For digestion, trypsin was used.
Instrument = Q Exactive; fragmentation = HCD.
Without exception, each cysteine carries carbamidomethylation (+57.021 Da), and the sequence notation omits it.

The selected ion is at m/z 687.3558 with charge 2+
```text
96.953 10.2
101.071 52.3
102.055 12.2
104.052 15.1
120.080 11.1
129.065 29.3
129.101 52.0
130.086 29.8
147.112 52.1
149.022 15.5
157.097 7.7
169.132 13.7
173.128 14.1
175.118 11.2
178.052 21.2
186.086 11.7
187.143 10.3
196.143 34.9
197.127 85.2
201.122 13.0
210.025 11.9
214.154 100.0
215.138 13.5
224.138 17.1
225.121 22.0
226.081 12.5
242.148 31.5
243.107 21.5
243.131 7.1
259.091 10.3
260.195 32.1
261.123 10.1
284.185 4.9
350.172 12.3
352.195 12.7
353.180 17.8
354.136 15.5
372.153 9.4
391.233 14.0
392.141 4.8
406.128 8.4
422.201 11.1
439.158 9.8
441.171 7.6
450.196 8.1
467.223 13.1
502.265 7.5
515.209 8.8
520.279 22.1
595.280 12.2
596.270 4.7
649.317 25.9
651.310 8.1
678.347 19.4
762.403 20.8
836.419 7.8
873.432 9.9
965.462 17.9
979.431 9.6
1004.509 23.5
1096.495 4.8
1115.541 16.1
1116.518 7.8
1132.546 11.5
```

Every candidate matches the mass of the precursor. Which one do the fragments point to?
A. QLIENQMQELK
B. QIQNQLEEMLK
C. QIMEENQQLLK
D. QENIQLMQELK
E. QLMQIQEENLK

The peptide is QIQNQLEEMLK (B). Series b and y, matched ions: 4 for A, 9 for B, 4 for C, 3 for D and 4 for E.

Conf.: 0.99
Peak annotations:
101.071,a1
102.055,E immonium
104.052,M immonium
129.101,y1-H2O
130.086,y1-NH3
147.112,y1
214.154,a2
215.138,int(LE-CO)
224.138,b2-H2O
225.121,b2-NH3
242.148,b2
243.107,int(QN)
243.131,int(LE)
259.091,int(EE)
260.195,y2
352.195,b3-H2O
353.180,b3-NH3
391.233,y3
467.223,b4-NH3
502.265,y4-H2O
520.279,y4
595.280,b5-NH3
649.317,y5
678.347,parent-H2O++
762.403,y6
836.419,b7-H2O
873.432,y7-NH3
965.462,b8-H2O
1004.509,y8
1096.495,b9-H2O
1115.541,y9-NH3
1132.546,y9